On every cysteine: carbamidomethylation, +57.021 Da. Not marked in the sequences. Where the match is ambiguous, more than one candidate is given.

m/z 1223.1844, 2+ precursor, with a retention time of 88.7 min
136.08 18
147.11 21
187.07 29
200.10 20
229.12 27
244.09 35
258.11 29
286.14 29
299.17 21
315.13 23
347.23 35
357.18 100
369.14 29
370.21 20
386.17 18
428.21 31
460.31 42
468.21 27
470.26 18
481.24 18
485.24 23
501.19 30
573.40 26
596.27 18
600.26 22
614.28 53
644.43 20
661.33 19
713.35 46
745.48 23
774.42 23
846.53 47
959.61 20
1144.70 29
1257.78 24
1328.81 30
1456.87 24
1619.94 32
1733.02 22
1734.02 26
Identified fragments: 147.11 = y1 | 347.23 = y3 | 460.31 = y4 | 573.40 = y5 | 644.43 = y6 | 745.48 = y7 | 846.53 = y8 | 959.61 = y9 | 1144.70 = y11 | 1257.78 = y12 | 1328.81 = y13 | 1456.87 = y14 | 1619.94 = y15 | 1733.02 = y16 | 229.12 = b2 | 357.18 = b3 | 428.21 = b4 | 485.24 = b5 | 614.28 = b6 | 713.35 = b7 | 468.21 = b5-17 | 596.27 = b6-18 | 187.07 = internal-GE | 200.10 = internal-QA | 244.09 = internal-DQ | 258.11 = internal-AGE | 286.14 = internal-GEV | 299.17 = internal-ALN | 315.13 = internal-DQA | 370.21 = internal-ALNA | 386.17 = internal-QAGE | 136.08 = immonium Y | 1734.02 = y16 isotope
Peptide call: LDQAGEVLYQALNAITTAILTVK, 99%
Chemical formula: C110H185N27O35
Calculated monoisotopic mass: 2444.3526 Da
Source protein: Titin (TTN, Q8WZ42)
Location: 12387-12409

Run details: Source organism: Homo sapiens. The sample: clinical group: histologically normal; time: fetal; material: heart; extract: SDS-PAGE gel protein fractionation; method: gel fractionation, LTQ Orbitrap Velos; fraction: 07. The proteins were cleaved with trypsin. Fragmentation: HCD.